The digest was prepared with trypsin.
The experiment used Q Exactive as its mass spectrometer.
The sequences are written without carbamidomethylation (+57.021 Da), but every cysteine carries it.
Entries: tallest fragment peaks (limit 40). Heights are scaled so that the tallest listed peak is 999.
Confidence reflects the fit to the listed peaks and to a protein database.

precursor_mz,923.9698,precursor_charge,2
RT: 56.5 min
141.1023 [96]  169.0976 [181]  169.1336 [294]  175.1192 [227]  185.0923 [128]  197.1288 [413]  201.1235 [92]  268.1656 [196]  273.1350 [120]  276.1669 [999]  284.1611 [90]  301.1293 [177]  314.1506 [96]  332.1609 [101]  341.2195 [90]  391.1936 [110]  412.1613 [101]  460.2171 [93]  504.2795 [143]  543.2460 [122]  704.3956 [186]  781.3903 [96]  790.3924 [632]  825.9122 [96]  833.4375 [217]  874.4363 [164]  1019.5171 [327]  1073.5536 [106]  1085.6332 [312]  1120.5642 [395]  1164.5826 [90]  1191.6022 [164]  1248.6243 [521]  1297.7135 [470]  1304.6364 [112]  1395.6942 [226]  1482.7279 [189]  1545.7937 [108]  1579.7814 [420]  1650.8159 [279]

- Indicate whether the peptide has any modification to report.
  Modifications to report: none.

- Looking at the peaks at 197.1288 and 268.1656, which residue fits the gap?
  A difference of 71.0368 is observed; it matches alanine (A), residue mass 71.0371.

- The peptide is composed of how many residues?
  A total of 17 residues.

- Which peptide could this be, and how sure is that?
  - VPAPSFGATWETVIDTR (confidence 99%)

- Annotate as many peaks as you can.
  {"internal-PA-CO": 141.1023, "internal-PA": 169.0976, "a2": 169.1336, "y1": 175.1192, "internal-PS": 185.0923, "b2": 197.1288, "internal-TV": 201.1235, "b3": 268.1656, "y2": 276.1669, "internal-PSF-H2O": 314.1506, "internal-PSF": 332.1609, "y3": 391.1936, "internal-PSFGA": 460.2171, "y4": 504.2795, "y6": 704.3956, "y14-H2O(2+)": 781.3903, "y14(2+)": 790.3924, "y15(2+)": 825.9122, "y7": 833.4375, "y16(2+)": 874.4363, "y8": 1019.5171, "y9": 1120.5642, "y10": 1191.6022, "y11": 1248.6243, "y12": 1395.6942, "y13": 1482.7279, "y14": 1579.7814, "y15": 1650.8159}

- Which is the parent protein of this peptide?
  Isoamylase (iam, Q0RNW9), residues 700 to 716.

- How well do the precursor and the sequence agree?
  The calculated m/z comes out at 923.9703, for an error of -0.6 ppm.

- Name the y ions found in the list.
  y1, y2, y3, y4, y6, y7, y8, y9, y10, y11, y12, y13, y14, y15 and y16.